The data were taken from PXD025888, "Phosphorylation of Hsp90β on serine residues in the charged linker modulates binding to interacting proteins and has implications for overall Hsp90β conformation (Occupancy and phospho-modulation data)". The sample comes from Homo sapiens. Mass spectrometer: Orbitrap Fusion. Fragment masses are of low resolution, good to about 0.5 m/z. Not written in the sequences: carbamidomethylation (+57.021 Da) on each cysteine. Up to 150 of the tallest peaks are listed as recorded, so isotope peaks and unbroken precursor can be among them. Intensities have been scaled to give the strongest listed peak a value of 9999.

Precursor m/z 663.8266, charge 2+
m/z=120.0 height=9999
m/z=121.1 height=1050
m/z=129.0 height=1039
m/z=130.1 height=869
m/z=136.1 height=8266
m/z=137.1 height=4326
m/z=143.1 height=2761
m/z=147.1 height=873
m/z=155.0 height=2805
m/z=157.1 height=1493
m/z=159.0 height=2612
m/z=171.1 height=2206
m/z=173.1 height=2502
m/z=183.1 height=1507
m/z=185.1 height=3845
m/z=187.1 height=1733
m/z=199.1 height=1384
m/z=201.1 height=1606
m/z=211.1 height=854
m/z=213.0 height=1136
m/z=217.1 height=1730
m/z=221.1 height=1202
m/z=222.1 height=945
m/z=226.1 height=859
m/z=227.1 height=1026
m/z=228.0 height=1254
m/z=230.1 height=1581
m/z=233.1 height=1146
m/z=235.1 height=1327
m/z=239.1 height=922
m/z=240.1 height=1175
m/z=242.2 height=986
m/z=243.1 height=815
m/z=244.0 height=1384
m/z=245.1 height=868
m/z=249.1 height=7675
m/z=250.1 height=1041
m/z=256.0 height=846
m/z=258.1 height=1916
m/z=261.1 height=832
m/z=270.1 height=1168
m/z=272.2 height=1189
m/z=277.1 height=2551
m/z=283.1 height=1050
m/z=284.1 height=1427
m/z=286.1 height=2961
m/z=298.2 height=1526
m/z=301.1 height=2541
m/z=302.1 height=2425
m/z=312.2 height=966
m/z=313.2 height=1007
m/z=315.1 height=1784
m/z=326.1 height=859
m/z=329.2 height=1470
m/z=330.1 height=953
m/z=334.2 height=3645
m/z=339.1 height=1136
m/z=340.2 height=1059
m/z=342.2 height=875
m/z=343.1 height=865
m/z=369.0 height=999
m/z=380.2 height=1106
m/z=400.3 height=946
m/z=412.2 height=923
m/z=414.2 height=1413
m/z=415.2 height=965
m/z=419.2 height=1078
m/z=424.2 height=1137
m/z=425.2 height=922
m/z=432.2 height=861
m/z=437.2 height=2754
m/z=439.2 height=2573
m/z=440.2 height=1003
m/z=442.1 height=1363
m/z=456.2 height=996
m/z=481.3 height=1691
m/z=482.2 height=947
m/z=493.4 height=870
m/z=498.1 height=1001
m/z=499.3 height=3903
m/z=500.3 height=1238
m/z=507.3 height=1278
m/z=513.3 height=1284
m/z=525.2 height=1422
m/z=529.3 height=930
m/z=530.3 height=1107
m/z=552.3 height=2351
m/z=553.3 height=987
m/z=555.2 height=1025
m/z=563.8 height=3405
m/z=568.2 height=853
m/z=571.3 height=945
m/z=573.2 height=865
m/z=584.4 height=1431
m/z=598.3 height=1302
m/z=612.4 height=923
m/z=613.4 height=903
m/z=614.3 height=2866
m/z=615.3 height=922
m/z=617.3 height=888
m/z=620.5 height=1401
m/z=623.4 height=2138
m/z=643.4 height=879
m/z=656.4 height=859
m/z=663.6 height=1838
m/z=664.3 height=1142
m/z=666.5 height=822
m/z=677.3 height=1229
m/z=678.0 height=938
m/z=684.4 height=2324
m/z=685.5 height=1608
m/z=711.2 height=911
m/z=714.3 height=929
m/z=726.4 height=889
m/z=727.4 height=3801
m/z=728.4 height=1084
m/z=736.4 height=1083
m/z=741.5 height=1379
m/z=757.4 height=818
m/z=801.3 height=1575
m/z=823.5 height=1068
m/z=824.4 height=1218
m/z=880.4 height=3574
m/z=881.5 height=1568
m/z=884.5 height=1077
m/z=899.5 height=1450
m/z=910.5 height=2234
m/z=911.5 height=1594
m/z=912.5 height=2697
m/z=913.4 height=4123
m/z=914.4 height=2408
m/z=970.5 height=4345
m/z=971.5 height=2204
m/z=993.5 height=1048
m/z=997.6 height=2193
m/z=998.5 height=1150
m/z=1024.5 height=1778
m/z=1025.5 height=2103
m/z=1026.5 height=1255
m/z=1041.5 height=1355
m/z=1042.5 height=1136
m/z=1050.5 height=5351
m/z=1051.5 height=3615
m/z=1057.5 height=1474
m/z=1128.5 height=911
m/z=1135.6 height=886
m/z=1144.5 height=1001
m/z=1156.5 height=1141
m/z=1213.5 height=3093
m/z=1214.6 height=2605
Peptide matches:
1. LGDAGWLDWQR[+10.0083], probability 0.99
Calculated monoisotopic mass: 1325.6392 Da; Matched intensity: 23%; Cleavages seen: 10 of 10
Marked peaks: 143.1 is a2, 159.0 is Imm-W, 171.1 is b2, 185.1 is y1, 258.1 is a3, 286.1 is b3, 313.2 is y2, 329.2 is a4, 339.1 is b4-H2O, 414.2 is b5, 481.3 is y3-H2O, 499.3 is y3, 500.3 is y3 13C, 614.3 is y4, 615.3 is y4 13C, 727.4 is y5, 728.4 is y5 13C, 913.4 is y6, 914.4 is y6 13C, 970.5 is y7, 971.5 is y7 13C, 1041.5 is y8, 1042.5 is y8 13C, 1156.5 is y9, 1213.5 is y10, 1214.6 is y10 13C